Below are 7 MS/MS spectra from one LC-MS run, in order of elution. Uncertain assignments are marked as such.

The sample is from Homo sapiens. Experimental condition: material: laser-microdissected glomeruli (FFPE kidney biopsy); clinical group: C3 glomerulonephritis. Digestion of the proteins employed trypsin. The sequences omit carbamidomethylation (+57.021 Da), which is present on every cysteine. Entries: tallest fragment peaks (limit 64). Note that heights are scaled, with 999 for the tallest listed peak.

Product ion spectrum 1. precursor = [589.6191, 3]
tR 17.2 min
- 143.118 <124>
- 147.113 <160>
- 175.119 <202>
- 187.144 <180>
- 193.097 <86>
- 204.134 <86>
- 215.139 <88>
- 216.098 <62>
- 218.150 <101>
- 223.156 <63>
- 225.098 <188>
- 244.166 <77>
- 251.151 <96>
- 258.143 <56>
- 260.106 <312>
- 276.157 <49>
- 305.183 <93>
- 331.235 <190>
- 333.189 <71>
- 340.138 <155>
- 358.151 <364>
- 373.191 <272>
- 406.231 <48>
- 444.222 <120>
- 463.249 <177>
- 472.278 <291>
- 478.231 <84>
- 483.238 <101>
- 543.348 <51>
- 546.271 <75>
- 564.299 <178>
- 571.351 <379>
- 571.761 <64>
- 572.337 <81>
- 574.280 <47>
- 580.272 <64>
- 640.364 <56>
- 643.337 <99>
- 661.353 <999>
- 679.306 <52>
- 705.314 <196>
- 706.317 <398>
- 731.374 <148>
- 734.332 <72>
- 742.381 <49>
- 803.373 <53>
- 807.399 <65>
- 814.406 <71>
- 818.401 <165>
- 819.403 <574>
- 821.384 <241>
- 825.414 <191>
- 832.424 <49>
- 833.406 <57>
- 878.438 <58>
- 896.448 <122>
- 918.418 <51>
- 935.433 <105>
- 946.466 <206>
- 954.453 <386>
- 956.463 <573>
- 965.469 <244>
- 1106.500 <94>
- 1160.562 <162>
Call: TK(me)EVVCTNCPTGTTGK (prob. 85%)
Modifications: methylation on K2; Monoisotopic mass: 1765.8339 Da; Bonds covered: 14 of 15; Residues the ladder does not order: E3-V4
Peak annotations: 147.113 y_1 | 204.134 y_2 | 305.183 y_3 | 406.231 y_4 | 463.249 y_5 | 564.299 y_6 | 661.353 y_7 | 821.384 y_8 | 935.433 y_9 | 833.406 y_15++ | 244.166 b_2 | 472.278 b_4 | 571.351 b_5 | 731.374 b_6 | 832.424 b_7 | 946.466 b_8 | 1106.500 b_9 | 643.337 y_7-H2O | 803.373 y_8-H2O | 814.406 b_7-H2O | 543.348 a_5

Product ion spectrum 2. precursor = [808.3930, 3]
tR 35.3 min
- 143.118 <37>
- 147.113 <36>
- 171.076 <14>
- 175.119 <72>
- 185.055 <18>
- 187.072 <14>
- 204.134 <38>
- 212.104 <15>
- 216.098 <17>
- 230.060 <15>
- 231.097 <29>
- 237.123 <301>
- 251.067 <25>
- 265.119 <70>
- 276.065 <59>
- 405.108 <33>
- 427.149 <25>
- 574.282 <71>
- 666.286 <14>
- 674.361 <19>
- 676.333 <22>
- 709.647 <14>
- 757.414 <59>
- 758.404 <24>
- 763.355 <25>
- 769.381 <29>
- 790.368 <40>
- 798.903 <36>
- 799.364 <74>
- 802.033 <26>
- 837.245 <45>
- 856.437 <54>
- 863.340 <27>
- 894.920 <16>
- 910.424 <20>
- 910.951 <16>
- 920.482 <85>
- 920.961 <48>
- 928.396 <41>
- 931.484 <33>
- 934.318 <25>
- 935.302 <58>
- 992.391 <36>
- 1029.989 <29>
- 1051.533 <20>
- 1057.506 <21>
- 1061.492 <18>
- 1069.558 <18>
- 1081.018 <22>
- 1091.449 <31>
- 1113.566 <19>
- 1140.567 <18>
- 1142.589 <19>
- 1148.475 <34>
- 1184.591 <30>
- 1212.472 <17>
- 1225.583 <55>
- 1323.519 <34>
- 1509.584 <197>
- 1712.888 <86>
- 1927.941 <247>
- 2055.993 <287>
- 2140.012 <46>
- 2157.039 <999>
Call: TYTESQSSLRSSYSSPTSLSPR selected as M+2 (prob. 60%)
Peak annotations: 175.119 y_1 | 757.414 y_7 | 931.484 y_9 | 856.437 y_16++ | 2055.993 y_19 | 2157.039 y_20 | 265.119 b_2 | 2140.012 y_20-NH3 | 237.123 a_2 | 216.098 int SQ | 231.097 int TE

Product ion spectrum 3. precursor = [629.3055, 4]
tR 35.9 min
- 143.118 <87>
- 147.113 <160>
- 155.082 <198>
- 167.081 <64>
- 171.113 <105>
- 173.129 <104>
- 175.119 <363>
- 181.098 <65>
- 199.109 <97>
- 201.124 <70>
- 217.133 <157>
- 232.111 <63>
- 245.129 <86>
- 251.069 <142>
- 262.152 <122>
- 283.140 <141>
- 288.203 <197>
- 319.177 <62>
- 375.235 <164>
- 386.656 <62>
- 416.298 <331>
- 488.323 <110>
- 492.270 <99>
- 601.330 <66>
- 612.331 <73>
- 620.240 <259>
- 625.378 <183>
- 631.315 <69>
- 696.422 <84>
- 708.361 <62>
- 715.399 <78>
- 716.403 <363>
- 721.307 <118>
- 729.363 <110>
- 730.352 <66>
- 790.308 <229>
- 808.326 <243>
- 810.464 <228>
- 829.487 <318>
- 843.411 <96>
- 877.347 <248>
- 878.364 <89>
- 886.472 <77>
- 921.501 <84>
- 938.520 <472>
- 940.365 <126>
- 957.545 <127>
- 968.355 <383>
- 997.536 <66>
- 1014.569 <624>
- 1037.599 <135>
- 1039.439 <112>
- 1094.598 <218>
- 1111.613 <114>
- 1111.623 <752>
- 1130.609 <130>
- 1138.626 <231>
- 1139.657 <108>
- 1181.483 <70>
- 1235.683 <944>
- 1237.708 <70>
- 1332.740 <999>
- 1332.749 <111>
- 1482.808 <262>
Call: CRSTDTSCVNPPTVQNAHILSR selected as M+1 (prob. 99%)
Modifications: only the fixed ones; Monoisotopic mass: 2512.1911 Da; Bonds covered: 16 of 21; Residues the ladder does not order: C1-D5, V9-N10
Peak annotations: 175.119 y_1 | 262.152 y_2 | 375.235 y_3 | 488.323 y_4 | 625.378 y_5 | 696.422 y_6 | 810.464 y_7 | 938.520 y_8 | 1037.599 y_9 | 1138.626 y_10 | 1235.683 y_11 | 1332.740 y_12 | 620.240 b_5 | 721.307 b_6 | 808.326 b_7 | 968.355 b_8 | 1181.483 b_10 | 245.129 y_2-NH3 | 921.501 y_8-NH3 | 790.308 b_7-H2O | 940.365 a_8 | 171.113 int PT-CO | 173.129 int TV-CO | 181.098 int PT-H2O | 199.109 int PT | 201.124 int TV

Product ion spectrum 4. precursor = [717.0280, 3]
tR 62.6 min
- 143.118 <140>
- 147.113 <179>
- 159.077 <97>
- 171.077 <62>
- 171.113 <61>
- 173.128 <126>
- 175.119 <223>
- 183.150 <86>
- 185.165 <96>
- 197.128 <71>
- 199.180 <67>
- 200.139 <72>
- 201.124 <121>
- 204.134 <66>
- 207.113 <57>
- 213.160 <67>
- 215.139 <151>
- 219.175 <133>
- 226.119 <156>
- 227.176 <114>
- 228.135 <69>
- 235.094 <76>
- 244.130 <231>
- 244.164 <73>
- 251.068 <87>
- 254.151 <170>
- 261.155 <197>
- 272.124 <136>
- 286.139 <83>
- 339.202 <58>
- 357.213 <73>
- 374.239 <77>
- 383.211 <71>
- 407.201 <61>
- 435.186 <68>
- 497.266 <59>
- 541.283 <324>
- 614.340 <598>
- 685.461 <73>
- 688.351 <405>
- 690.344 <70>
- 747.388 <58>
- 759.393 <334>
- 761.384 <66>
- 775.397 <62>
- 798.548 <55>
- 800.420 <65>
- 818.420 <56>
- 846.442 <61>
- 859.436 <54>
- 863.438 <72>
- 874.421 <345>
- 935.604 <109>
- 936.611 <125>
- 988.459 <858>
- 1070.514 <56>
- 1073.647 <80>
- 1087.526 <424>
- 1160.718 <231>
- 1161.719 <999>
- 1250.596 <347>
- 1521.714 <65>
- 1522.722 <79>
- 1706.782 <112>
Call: ASLSK(fo)LGDVYVNDAFGTAHR (prob. 90%)
Modifications: formylation on K5; Monoisotopic mass: 2148.0600 Da; Bonds covered: 12 of 19; Residues the ladder does not order: A1-S2, L3-L6, G7-D8, G16-T17, A18-H19
Peak annotations: 175.119 y_1 | 383.211 y_3 | 541.283 y_5 | 688.351 y_6 | 759.393 y_7 | 874.421 y_8 | 988.459 y_9 | 1087.526 y_10 | 1250.596 y_11 | 1521.714 y_14 | 159.077 b_2 | 800.420 b_8 | 1070.514 y_10-NH3 | 254.151 b_3-H2O | 497.266 b_5-H2O | 244.164 a_3 | 272.124 int GDV | 286.139 int LGD | 339.202 int LSK(fo)-H2O | 357.213 int LSK(fo) | 435.186 int GDVY | 1522.722 y_14 isotope

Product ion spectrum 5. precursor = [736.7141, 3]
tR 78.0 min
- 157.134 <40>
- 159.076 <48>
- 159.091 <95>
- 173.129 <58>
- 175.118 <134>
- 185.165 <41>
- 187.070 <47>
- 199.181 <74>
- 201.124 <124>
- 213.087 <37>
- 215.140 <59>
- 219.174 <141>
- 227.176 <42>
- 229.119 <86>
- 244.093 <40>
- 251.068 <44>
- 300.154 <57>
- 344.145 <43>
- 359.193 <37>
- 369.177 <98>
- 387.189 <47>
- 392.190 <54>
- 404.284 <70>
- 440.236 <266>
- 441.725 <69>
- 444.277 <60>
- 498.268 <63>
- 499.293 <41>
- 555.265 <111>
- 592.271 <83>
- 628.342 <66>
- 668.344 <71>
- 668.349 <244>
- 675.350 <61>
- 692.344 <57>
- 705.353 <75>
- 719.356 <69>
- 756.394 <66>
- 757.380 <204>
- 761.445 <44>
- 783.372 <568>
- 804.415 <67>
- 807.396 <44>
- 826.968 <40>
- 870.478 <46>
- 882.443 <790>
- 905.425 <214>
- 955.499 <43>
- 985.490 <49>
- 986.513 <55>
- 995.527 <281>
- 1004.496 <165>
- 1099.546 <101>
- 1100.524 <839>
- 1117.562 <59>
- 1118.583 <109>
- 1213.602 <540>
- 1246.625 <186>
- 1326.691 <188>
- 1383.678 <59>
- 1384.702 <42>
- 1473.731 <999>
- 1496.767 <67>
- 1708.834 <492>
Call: TRLQQ(deam)ELDDLLVDLDHQR (prob. 90%) / TRLQ(deam)QELDDLLVDLDHQR (prob. 10%)
Too few site-determining ions to place the modification firmly.
Modifications: deamidation on Q5; Monoisotopic mass: 2207.1182 Da; Bonds covered: 13 of 17; Residues the ladder does not order: T1-Q4, H16-Q17
Peak annotations (first sequence): 175.118 y_1 | 440.236 y_3 | 555.265 y_4 | 668.349 y_5 | 783.372 y_6 | 392.190 y_6++ | 882.443 y_7 | 441.725 y_7++ | 995.527 y_8 | 498.268 y_8++ | 499.293 b_4 | 628.342 b_5 | 757.380 b_6 | 870.478 b_7 | 985.490 b_8 | 1100.524 b_9 | 1213.602 b_10 | 1326.691 b_11 | 199.181 int LL-CO | 201.124 int LD-CO | 227.176 int LL | 229.119 int LD | 344.145 int LDD

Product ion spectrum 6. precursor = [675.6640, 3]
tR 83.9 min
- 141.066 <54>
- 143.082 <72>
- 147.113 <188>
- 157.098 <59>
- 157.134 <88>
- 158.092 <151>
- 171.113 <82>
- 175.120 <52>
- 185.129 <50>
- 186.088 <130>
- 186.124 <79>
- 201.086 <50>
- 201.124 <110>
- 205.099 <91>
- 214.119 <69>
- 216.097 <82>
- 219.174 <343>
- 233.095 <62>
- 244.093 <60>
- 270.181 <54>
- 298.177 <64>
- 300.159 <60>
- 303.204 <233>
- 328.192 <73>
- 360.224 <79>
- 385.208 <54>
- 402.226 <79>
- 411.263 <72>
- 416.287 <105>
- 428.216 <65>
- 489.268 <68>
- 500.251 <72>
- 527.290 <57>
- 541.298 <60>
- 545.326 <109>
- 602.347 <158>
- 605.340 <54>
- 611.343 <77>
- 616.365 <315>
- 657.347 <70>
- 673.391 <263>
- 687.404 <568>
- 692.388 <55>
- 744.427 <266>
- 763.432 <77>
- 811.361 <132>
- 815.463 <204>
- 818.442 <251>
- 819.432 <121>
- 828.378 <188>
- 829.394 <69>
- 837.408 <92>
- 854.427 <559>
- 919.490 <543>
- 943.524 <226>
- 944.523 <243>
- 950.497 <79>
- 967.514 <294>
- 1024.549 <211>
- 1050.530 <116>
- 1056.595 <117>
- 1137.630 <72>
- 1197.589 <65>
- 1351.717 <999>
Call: NATNVEQAFMTMAAEIK(fo)K (prob. 90%)
Modifications: formylation on K17; Monoisotopic mass: 2023.9707 Da; Bonds covered: 12 of 17; Residues the ladder does not order: N1-A2, T3-V5, E6-A8
Peak annotations: 147.113 y_1 | 303.204 y_2 | 416.287 y_3 | 545.326 y_4 | 616.365 y_5 | 687.404 y_6 | 818.442 y_7 | 919.490 y_8 | 1050.530 y_9 | 1197.589 y_10 | 186.088 b_2 | 500.251 b_5 | 828.378 b_8 | 811.361 b_8-NH3 | 158.092 a_2 | 385.208 int AAEI | 428.216 int VEQA

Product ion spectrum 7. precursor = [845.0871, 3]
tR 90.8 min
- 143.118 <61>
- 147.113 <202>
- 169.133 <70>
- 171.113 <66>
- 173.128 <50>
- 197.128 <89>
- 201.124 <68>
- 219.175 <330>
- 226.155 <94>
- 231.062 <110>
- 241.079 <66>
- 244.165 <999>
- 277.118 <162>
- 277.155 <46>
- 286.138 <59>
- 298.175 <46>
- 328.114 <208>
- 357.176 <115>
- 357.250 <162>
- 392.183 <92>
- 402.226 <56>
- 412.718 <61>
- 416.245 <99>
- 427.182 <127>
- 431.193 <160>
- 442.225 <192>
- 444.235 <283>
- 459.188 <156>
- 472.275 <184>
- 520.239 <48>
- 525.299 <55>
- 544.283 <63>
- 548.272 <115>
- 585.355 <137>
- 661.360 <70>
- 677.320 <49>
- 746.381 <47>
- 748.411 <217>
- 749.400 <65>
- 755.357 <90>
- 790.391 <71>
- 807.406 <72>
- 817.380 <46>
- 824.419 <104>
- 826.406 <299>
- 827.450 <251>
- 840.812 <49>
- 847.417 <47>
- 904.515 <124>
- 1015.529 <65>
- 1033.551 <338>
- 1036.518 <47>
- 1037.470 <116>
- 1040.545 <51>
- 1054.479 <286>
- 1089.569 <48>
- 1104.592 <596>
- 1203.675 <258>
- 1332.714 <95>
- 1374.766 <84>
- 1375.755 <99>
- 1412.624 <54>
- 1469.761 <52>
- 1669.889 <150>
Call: DDPVTNLNNAFEVAEK(fo)YLDIPK (prob. 90%)
Modifications: formylation on K16; Monoisotopic mass: 2532.2384 Da; Bonds covered: 15 of 21; Residues the ladder does not order: T5-L7, N8-A10, K16-Y17
Peak annotations: 147.113 y_1 | 244.165 y_2 | 357.250 y_3 | 472.275 y_4 | 585.355 y_5 | 904.515 y_7 | 1033.551 y_8 | 1104.592 y_9 | 1203.675 y_10 | 1332.714 y_11 | 231.062 b_2 | 328.114 b_3 | 427.182 b_4 | 755.357 b_7 | 1054.479 b_10 | 226.155 y_2-H2O | 544.283 y_9-NH3++ | 824.419 y_14-NH3++ | 1412.624 b_13-NH3 | 143.118 int VA-CO | 169.133 int PV-CO | 171.113 int VA | 173.128 int VT-CO | 197.128 int PV | 201.124 int VT | 277.118 int FE | 277.155 int YL | 286.138 int EK(fo) | 298.175 int PVT | 357.176 int AEK(fo) | 392.183 int YLD | 520.239 int AEK(fo)Y | 548.272 int K(fo)YLD